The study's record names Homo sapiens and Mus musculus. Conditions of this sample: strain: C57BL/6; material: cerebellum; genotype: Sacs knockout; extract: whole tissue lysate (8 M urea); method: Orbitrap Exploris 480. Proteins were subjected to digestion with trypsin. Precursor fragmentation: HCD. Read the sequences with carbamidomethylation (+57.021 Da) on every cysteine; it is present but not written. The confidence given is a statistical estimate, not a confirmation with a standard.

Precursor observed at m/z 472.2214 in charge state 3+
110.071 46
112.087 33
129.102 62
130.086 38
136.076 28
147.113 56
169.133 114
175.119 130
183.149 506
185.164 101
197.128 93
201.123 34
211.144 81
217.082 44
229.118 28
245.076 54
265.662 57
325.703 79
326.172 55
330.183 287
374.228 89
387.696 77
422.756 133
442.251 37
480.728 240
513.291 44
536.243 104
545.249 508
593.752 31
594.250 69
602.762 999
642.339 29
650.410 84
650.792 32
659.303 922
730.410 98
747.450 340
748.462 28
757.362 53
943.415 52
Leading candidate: PLDEGEDEAQRR
Match probability: 99%
PTMs: none
Backbone bonds with an ion: 8 of 11
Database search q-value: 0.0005
Observed mass: 1413.642 Da
Specificity: one end was not made by the enzyme
Interpreted peaks:
y1	175.12
y4²⁺	265.66
y5²⁺	330.18
y6²⁺	387.70
y8²⁺	480.73
y9²⁺	545.25
y10²⁺	602.76
y11²⁺	659.30
b2	211.14
b3	326.17
y3-NH3	442.25
y4-NH3	513.29
y6-NH3	757.36
y8-NH3	943.42
y9-H2O²⁺	536.24
y10-H2O²⁺	593.75
y10-NH3²⁺	594.25
y11-NH3²⁺	650.79
a2	183.15
int LD-CO	201.12
int DE-CO	217.08
int LD	229.12
int DE	245.08
imm(R-NH3)	112.09